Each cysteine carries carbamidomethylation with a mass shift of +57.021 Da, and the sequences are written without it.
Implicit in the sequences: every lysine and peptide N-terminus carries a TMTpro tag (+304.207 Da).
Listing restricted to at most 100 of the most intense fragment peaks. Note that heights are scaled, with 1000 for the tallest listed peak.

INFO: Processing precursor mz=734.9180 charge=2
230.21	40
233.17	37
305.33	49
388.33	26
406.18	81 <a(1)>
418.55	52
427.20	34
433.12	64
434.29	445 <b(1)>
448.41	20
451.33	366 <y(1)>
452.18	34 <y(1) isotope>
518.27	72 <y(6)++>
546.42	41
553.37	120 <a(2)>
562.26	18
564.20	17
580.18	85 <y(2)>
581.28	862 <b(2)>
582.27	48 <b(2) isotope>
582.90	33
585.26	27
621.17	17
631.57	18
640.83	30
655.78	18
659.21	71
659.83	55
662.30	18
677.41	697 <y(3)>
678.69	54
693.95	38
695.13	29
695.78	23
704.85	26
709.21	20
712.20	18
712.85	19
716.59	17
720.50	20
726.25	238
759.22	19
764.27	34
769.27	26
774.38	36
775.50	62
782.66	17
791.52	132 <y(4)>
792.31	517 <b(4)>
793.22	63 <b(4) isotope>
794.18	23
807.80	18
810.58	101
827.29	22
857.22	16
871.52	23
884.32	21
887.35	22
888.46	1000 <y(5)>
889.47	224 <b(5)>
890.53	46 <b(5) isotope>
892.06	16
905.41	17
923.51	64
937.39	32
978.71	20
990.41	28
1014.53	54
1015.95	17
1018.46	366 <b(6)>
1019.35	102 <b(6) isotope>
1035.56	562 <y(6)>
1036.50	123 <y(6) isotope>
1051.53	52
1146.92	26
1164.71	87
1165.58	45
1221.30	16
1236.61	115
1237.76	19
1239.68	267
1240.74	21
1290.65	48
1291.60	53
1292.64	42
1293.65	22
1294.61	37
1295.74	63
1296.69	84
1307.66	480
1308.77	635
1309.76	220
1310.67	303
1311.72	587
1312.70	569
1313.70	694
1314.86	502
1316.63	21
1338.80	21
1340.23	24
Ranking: {"EFPNPEK": 0.99}
PTMs: only the fixed ones
Theoretical neutral mass: 1467.8219 Da
Precursor error: -0.3 ppm
Backbone bonds with an ion: 6 of 6
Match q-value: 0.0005

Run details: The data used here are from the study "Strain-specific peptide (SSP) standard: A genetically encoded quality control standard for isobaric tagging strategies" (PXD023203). The origin of the sample is Mus musculus. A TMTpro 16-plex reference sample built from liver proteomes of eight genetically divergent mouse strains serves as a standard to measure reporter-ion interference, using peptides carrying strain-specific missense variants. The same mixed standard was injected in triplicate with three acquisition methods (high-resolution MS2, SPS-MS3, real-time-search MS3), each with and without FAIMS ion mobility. Sample details: material: liver; mixed channels: liver from 8 mouse strains (129S1/SvImJ, A/J, C57BL/6J, CAST/EiJ, NOD/ShiLtJ, NZO/HlLtJ, PWK/PhJ, WSB/EiJ). The peptides result from digestion with trypsin. The measurements used Orbitrap Eclipse as the mass spectrometer and CID for fragmentation. Fragment tolerance: 0.5 m/z.